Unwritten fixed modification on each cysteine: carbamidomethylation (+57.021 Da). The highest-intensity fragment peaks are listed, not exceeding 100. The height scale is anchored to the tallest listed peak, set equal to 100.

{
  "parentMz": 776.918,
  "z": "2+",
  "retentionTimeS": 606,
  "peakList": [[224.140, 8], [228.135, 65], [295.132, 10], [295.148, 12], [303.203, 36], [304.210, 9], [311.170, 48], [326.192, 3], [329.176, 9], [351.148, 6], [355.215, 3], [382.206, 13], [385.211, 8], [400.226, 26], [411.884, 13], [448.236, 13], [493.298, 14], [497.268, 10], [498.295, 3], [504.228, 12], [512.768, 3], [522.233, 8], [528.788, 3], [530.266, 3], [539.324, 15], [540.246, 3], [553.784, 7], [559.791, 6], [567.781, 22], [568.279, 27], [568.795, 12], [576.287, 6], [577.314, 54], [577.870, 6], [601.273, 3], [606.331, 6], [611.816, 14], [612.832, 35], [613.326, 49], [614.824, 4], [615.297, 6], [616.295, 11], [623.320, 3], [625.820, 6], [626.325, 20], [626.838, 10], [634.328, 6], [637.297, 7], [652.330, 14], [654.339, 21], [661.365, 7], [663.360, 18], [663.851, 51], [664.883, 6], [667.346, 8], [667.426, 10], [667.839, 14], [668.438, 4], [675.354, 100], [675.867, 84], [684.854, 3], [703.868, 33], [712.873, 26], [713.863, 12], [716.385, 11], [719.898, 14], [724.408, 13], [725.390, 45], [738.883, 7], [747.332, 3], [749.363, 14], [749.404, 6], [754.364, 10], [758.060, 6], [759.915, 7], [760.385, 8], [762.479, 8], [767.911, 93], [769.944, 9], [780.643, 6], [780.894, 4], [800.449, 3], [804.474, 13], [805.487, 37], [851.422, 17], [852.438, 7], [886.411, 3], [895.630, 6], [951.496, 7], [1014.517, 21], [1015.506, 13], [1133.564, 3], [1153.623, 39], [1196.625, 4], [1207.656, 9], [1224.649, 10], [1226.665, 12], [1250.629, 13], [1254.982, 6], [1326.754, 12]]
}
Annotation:
y3 +VGK: 303.203
y5 +HV: 539.324
y6 +K: 667.426
y7 +H: 804.474
y9^2 +HD: 528.788
y10 +P: 1153.623
y10^2: 577.314
y11 +A: 1224.649
y11^2: 612.832
y12^2 +T: 663.360
y13^2 +I: 719.898
b2 +NI: 228.135
b3 +T: 329.176
b4 +A: 400.226
b5 +P: 497.268
b6 +H: 634.328
b7 +D: 749.363
b8 +H: 886.411
b9 +K: 1014.517
b10^2 +H: 576.287
b11 +V: 1250.629
b11^2: 625.820
b12^2 +V: 675.354
b13^2 +G: 703.868
y10-17^2: 568.795
y11-17: 1207.656
y12-18^2: 654.339
b3-18: 311.170
b4-18: 382.206
b10-18: 1133.564
b10-17^2: 567.781
a6: 606.331
precursor-18^2: 767.911
internal-PHDHK: 615.297
b10-17^2 M+1: 568.279
Rank 1: NITAPHDHKHVVGK, 0.99
Modified residues: none
Measured neutral mass: 1551.821 Da

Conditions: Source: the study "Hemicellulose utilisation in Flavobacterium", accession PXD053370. Sampled organism(s): Flavobacterium sp. F52. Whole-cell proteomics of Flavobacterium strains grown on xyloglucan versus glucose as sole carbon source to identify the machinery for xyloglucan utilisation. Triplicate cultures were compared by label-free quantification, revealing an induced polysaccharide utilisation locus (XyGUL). Sample conditions: strain: DSM2064 (UW101); material: whole cells; medium: minimal A medium with glucose. Protease for the digest: trypsin. The peptides were measured on Orbitrap Fusion.